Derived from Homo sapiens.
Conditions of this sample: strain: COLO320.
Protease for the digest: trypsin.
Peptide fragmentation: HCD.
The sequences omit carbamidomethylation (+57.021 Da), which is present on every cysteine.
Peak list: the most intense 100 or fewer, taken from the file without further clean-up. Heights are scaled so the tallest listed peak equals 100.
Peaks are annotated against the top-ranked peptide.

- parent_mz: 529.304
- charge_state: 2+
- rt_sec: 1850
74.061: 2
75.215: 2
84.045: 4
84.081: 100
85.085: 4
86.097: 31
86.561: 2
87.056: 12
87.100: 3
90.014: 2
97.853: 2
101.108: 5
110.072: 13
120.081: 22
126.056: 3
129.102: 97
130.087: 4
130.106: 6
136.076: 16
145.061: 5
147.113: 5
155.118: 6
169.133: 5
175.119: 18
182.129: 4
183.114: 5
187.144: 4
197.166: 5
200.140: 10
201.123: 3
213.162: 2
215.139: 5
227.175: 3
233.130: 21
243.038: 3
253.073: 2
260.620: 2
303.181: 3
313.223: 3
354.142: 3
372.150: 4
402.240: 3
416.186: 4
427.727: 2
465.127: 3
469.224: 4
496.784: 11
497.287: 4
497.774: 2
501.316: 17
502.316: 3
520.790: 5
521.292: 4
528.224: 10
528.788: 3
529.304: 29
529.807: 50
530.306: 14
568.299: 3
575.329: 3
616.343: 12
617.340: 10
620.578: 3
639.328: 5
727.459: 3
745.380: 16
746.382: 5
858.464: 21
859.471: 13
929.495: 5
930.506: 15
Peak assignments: 175.12: y1; 303.18: y2; 402.24: y3; 501.32: y4; 616.34: y5; 745.38: y6; 858.46: y7; 929.50: y8; 200.14: b2; 313.22: b3; 182.13: b2-H2O; 183.11: b2-NH3; 639.33: b6-NH3; 101.11: a1; 520.79: precursor-NH3^2+; 529.30: precursor^2+; 84.05: E-H2O immonium; 84.08: K-NH3 immonium; 86.10: L/I immonium; 85.09: K-NH3 immonium 13C; 87.10: L/I immonium 13C; 502.32: y4 13C; 521.29: precursor-NH3^2+ 13C; 746.38: y6 13C; 859.47: y7 13C
What it could be:
#1 KALEDVVQR (99%)
PTMs: none
Chemical formula: C45H80N14O15
Bond coverage: 8 of 8
Taxon: Homo sapiens
Neutral mass: 1056.593 Da
Residues whose order the peaks leave open: none